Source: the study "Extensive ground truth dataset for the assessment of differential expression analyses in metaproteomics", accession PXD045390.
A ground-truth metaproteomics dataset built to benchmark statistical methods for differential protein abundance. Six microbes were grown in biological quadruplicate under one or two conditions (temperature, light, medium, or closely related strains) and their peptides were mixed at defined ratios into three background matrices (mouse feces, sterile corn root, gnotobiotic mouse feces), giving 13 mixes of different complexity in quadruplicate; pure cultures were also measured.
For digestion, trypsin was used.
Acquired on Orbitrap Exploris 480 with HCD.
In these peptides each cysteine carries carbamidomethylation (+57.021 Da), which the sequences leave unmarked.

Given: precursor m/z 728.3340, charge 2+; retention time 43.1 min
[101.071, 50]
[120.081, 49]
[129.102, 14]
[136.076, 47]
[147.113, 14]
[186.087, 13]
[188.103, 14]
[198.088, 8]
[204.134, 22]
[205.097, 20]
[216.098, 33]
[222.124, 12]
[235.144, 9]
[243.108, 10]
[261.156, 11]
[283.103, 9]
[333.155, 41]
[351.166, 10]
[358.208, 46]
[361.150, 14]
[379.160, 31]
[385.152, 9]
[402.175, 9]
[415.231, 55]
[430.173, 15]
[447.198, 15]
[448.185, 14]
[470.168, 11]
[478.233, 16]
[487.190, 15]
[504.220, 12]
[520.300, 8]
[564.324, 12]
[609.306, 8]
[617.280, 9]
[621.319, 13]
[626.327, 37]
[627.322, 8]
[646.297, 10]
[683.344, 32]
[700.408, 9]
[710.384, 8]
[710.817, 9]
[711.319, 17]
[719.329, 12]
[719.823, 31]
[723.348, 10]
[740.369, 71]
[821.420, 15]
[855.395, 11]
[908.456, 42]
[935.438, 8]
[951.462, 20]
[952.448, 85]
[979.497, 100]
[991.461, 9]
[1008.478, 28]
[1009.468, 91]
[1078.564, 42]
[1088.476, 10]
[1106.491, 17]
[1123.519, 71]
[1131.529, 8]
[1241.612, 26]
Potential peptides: {"FGQNGPN[Deamidated]GGPNGPGGK": "99%"}
Modified residues: deamidation on N7; Calculated monoisotopic mass: 1454.6539 Da; Matched intensity: 57%; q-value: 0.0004; Order not fixed by the main ion series: F1-G2, P10-N11
Fragment annotation:
[101.071, 50] = imm Q
[120.081, 49] = imm F
[129.102, 14] = y1-H2O
[136.076, 47] = n/a
[147.113, 14] = y1
[186.087, 13] = int. GQ
[188.103, 14] = n/a
[198.088, 8] = n/a
[204.134, 22] = y2
[205.097, 20] = b2
[216.098, 33] = n/a
[222.124, 12] = n/a
[235.144, 9] = n/a
[243.108, 10] = int. QN
[261.156, 11] = y3
[283.103, 9] = n/a
[333.155, 41] = b3
[351.166, 10] = n/a
[358.208, 46] = y4
[361.150, 14] = n/a
[379.160, 31] = n/a
[385.152, 9] = n/a
[402.175, 9] = n/a
[415.231, 55] = y5
[430.173, 15] = b4-NH3
[447.198, 15] = b4
[448.185, 14] = n/a
[470.168, 11] = n/a
[478.233, 16] = n/a
[487.190, 15] = b5-NH3
[504.220, 12] = b5
[520.300, 8] = n/a
[564.324, 12] = n/a
[609.306, 8] = n/a
[617.280, 9] = n/a
[621.319, 13] = n/a
[626.327, 37] = y7
[627.322, 8] = n/a
[646.297, 10] = n/a
[683.344, 32] = y8
[700.408, 9] = n/a
[710.384, 8] = n/a
[710.817, 9] = n/a
[711.319, 17] = n/a
[719.329, 12] = prec-H2O++
[719.823, 31] = prec-NH3++
[723.348, 10] = y9-NH3
[740.369, 71] = y9
[821.420, 15] = n/a
[855.395, 11] = y10
[908.456, 42] = n/a
[935.438, 8] = n/a
[951.462, 20] = n/a
[952.448, 85] = y11
[979.497, 100] = n/a
[991.461, 9] = n/a
[1008.478, 28] = n/a
[1009.468, 91] = y12
[1078.564, 42] = n/a
[1088.476, 10] = n/a
[1106.491, 17] = y13-NH3
[1123.519, 71] = y13
[1131.529, 8] = n/a
[1241.612, 26] = n/a